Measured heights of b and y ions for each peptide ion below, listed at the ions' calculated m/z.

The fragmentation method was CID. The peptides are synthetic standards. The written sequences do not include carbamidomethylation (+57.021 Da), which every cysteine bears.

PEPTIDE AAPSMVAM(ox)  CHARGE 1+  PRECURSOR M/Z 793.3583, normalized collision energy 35
(651.284, 100) [y6],
(557.275, 49) [b6],
(628.312, 44) [b7],
(458.207, 7) [b5],
(336.159, 3) [y3],
(467.199, 3) [y4],
(722.321, 1) [y7]

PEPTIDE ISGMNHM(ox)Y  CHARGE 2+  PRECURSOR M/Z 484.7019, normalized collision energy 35
(768.280, 100) [y6],
(855.312, 52) [y7],
(466.175, 36) [y3],
(201.123, 30) [b2],
(394.165, 29) [b7++],
(182.081, 21) [y1],
(580.218, 21) [y4],
(428.160, 17) [y7++],
(787.323, 17) [b7],
(384.644, 16) [y6++],
(329.117, 6) [y2],
(389.185, 6) [b4],
(640.287, 6) [b6],
(711.259, 6) [y5],
(258.145, 5) [b3],
(356.133, 3) [y5++]

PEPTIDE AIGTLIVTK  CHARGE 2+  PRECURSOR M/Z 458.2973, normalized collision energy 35
(731.466, 100) [y7],
(185.128, 28) [b2],
(573.397, 8) [y5],
(343.198, 5) [b4],
(248.160, 4) [y2],
(347.229, 4) [y3],
(674.445, 4) [y6],
(569.366, 3) [b6],
(242.150, 2) [b3],
(422.779, 2) [y8++],
(668.434, 2) [b7],
(769.482, 2) [b8]

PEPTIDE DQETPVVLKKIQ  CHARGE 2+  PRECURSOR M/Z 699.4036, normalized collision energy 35
(924.624, 100) [y8],
(641.890, 58) [y11++],
(626.369, 50) [b11++],
(629.434, 24) [y5],
(513.340, 21) [y9++],
(516.350, 19) [y4],
(474.183, 17) [b4],
(1025.672, 17) [y9],
(244.093, 16) [b2],
(728.503, 16) [y6],
(1138.647, 15) [b10],
(373.135, 12) [b3],
(462.816, 12) [y8++],
(577.861, 12) [y10++],
(882.457, 12) [b8],
(1251.731, 12) [b11],
(388.255, 11) [y3],
(769.373, 9) [b7],
(1154.714, 8) [y10],
(260.160, 6) [y2],
(670.304, 6) [b6],
(827.571, 4) [y7],
(569.827, 3) [b10++],
(1010.552, 3) [b9]

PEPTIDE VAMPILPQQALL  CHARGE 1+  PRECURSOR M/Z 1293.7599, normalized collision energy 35
(669.393, 100) [y6],
(1162.665, 96) [b11],
(992.614, 80) [y9],
(1049.581, 49) [b10],
(1123.654, 42) [y10],
(782.477, 38) [y7],
(978.544, 17) [b9],
(625.374, 7) [b6],
(850.486, 5) [b8],
(444.282, 1) [y4]

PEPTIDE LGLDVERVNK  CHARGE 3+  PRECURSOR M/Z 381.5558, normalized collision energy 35
(486.777, 100) [y8++],
(516.325, 88) [y4],
(515.288, 47) [y9++],
(430.235, 27) [y7++],
(372.722, 11) [y6++],
(171.113, 9) [b2],
(399.224, 4) [b4],
(258.666, 2) [y4++],
(284.197, 1) [b3],
(498.292, 1) [b5]

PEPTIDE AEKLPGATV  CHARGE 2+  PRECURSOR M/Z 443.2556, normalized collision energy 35
(685.424, 100) [y7],
(384.716, 52) [b8++],
(201.087, 37) [b2],
(667.377, 31) [b7],
(329.182, 21) [b3],
(768.425, 20) [b8],
(219.134, 18) [y2],
(557.329, 12) [y6],
(539.319, 5) [b5],
(407.737, 3) [y8++],
(347.193, 2) [y4],
(290.171, 1) [y3],
(596.340, 1) [b6],
(814.467, 1) [y8]

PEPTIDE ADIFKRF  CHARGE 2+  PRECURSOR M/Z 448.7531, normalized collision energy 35
(355.721, 100) [y5++],
(597.351, 49) [y4],
(413.235, 26) [y6++],
(166.086, 17) [y1],
(366.214, 17) [b6++],
(322.187, 10) [y2],
(300.155, 9) [b3],
(710.435, 9) [y5],
(731.420, 7) [b6],
(187.071, 3) [b2],
(299.179, 2) [y4++],
(575.319, 2) [b5]

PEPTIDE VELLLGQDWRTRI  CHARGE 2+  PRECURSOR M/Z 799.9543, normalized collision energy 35
(685.899, 100) [y11++],
(731.431, 94) [y5],
(734.407, 46) [b12++],
(629.357, 43) [y10++],
(868.477, 23) [b8],
(342.202, 15) [b3],
(455.286, 14) [b4],
(568.370, 10) [b5],
(572.815, 8) [y9++],
(1210.658, 8) [b10],
(753.451, 7) [b7],
(516.273, 6) [y8++],
(625.392, 5) [b6],
(750.420, 5) [y12++],
(846.458, 5) [y6],
(1031.538, 5) [y8],
(1144.622, 5) [y9],
(389.251, 3) [y3],
(229.118, 2) [b2],
(423.733, 2) [y6++],
(487.762, 2) [y7++],
(605.833, 2) [b10++],
(656.356, 2) [b11++],
(1311.706, 2) [b11],
(1370.790, 2) [y11],
(974.517, 1) [y7]

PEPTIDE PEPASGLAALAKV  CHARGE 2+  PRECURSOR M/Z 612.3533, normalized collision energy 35
(997.604, 100) [y11],
(499.306, 78) [y11++],
(227.103, 19) [b2],
(978.525, 11) [b11],
(553.814, 9) [b12++],
(829.514, 9) [y9],
(742.482, 5) [y8],
(907.488, 5) [b10],
(501.340, 4) [y5],
(572.377, 4) [y6],
(794.404, 4) [b9],
(723.367, 3) [b8],
(900.551, 3) [y10],
(246.181, 2) [y2],
(317.218, 2) [y3],
(395.193, 2) [b4],
(430.302, 2) [y4],
(482.225, 2) [b5],
(563.827, 2) [y12++],
(652.330, 2) [b7]

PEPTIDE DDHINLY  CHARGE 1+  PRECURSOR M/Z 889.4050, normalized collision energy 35
(708.331, 100) [b6],
(595.247, 30) [b5],
(481.204, 20) [b4],
(368.120, 17) [b3],
(659.351, 9) [y5],
(774.378, 4) [y6]

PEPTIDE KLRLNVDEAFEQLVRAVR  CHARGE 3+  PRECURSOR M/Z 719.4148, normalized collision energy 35
(659.367, 100) [y11++],
(991.563, 95) [b17++],
(879.979, 78) [y15++],
(839.510, 76) [b7],
(594.846, 74) [y10++],
(421.272, 45) [y7++],
(968.552, 35) [b8],
(823.436, 31) [y14++],
(906.510, 29) [b15++],
(942.029, 23) [b16++],
(484.780, 18) [b8++],
(841.537, 17) [y7],
(1315.700, 17) [b11],
(1039.589, 16) [b9],
(766.415, 14) [y13++],
(828.459, 13) [b14++],
(958.029, 13) [y16++],
(1014.571, 13) [y17++],
(593.833, 12) [b10++],
(658.354, 12) [b11++],
(778.925, 11) [b13++],
(520.298, 10) [b9++],
(625.414, 10) [b5],
(345.224, 9) [y3],
(398.287, 9) [b3],
(559.327, 9) [y9++],
(600.394, 9) [y5],
(724.483, 8) [b6],
(970.579, 7) [y8],
(485.793, 6) [y8++],
(511.371, 6) [b4],
(1186.658, 6) [b10],
(420.259, 5) [b7++],
(357.243, 4) [y6++],
(274.187, 3) [y2],
(501.326, 3) [y4],
(722.383, 3) [b12++],
(242.186, 2) [b2],
(300.701, 2) [y5++],
(362.745, 2) [b6++],
(713.478, 2) [y6],
(1117.648, 2) [y9],
(1188.685, 2) [y10],
(1317.727, 2) [y11],
(1443.759, 2) [b12],
(256.189, 1) [b4++],
(313.211, 1) [b5++],
(1556.843, 1) [b13]

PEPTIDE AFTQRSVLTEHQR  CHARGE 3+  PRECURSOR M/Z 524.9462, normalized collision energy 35
(677.863, 100) [y11++],
(670.327, 39) [y5],
(440.236, 26) [y3],
(569.279, 19) [y4],
(783.411, 19) [y6],
(790.421, 18) [b7],
(392.209, 13) [y6++],
(627.339, 13) [y10++],
(452.256, 12) [b8++],
(303.178, 10) [y2],
(335.667, 10) [y5++],
(502.780, 7) [b9++],
(635.831, 7) [b11++],
(903.505, 7) [b8],
(219.113, 6) [b2],
(441.743, 6) [y7++],
(751.397, 6) [y12++],
(220.622, 5) [y3++],
(485.259, 4) [y8++],
(563.310, 4) [y9++],
(691.352, 4) [b6],
(699.860, 4) [b12++],
(175.119, 3) [y1],
(302.664, 3) [b5++],
(395.714, 3) [b7++],
(604.320, 3) [b5],
(1133.595, 3) [b10],
(285.143, 2) [y4++],
(320.160, 2) [b3],
(1004.552, 1) [b9]